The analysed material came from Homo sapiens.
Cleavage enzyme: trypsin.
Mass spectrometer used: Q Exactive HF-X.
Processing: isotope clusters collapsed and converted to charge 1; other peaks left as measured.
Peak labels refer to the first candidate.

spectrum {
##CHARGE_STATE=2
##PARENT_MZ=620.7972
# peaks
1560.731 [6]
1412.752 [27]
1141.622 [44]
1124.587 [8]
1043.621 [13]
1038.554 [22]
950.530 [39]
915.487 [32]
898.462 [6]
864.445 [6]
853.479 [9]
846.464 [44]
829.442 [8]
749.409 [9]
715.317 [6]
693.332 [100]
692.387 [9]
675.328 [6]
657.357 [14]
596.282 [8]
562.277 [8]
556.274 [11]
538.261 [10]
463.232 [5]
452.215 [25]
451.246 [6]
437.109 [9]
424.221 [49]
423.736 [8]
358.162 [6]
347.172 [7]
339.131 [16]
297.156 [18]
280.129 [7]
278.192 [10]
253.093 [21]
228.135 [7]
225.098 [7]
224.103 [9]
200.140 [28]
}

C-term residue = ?
K, that is, lysine.

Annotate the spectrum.
y4 (451.246) | y6 (692.387) | y7 (749.409) | y8 (846.464) | y8^2+ (423.736) | b2 (228.135) | y5-NH3 (562.277) | y8-NH3 (829.442) | y9-H3PO4 (915.487) | b3-H3PO4 (297.156) | a2 (200.140)

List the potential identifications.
{"NIS[Phospho]PGLQNGEK[Label:2H(4)]": "confident"}